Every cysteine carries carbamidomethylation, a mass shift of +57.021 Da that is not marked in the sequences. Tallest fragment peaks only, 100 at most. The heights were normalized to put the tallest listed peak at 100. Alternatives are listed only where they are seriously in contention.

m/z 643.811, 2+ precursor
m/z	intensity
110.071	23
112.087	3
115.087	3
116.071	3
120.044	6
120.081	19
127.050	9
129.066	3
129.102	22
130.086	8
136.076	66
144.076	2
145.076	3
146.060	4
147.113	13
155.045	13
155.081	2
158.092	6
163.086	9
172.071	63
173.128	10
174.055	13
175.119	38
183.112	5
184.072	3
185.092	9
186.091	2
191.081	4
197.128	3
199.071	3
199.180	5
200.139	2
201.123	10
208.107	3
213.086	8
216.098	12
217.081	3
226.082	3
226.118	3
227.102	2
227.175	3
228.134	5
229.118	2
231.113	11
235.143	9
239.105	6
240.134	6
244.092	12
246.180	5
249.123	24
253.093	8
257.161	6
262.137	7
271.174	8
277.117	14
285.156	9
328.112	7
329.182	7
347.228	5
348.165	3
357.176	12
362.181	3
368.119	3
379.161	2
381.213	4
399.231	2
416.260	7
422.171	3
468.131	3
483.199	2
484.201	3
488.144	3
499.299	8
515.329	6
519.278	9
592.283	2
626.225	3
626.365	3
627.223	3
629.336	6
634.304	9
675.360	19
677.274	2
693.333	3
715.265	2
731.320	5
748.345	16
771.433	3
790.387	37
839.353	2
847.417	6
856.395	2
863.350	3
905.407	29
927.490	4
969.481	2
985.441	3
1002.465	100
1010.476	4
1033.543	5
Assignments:
| m/z | ion |
|---|---|
| 175.119 | y1+ +R |
| 416.260 | y3+ +QL |
| 515.329 | y4+ +V |
| 675.360 | y5+ +C |
| 790.387 | y6+ +D |
| 905.407 | y7+ +D |
| 1002.465 | y8+ +P |
| 172.071 | b2+ +GN |
| 285.156 | b3+ +I |
| 158.092 | y1-NH3+ |
| 271.174 | y2-NH3+ |
| 399.231 | y3-NH3+ |
| 985.441 | y8-NH3+ |
| 155.045 | b2-NH3+ |
| 144.076 | a2+ |
| 257.161 | a3+ |
| 328.112 | internal-PDD |
| 488.144 | internal-PDDC |
| 715.265 | internal-PDDCVQ |
| 112.087 | R-NH3 immonium |
Sequence: GNIPDDCVQLR (very strong)
Molecular formula: C52H87N17O19S
Explained intensity: 39%
Bonds covered: 8 of 10
Measured neutral mass: 1285.607 Da
Termini: one end was not made by the enzyme
Residues whose order the peaks leave open: G1-N2, Q9-L10

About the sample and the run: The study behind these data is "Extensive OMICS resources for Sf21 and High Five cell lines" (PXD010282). The study's record names Spodoptera frugiperda and Trichoplusia ni. Peptides were generated by digestion with trypsin. Fragment peaks have been charge-reduced to 1+ wherever their charge could be determined.